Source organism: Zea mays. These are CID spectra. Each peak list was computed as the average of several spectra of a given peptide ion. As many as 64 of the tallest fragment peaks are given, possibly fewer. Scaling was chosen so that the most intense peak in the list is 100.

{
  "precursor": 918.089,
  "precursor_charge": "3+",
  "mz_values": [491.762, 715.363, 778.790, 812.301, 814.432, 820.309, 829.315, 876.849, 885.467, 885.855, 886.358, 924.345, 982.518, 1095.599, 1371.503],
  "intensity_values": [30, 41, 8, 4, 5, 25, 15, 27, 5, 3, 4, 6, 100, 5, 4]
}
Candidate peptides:
1. EGTYENTEGC[Carbamidomethyl]TQWTIPAVPTVGDAR - fairly high, 90%
Calculated monoisotopic mass: 2751.2446 Da | Residues whose order the peaks leave open: E1-E8, G9-T14, P19-R25
Annotation:
491.762,y10++
715.363,y7
814.432,y8
885.467,y9
924.345,b8
982.518,y10
1095.599,y11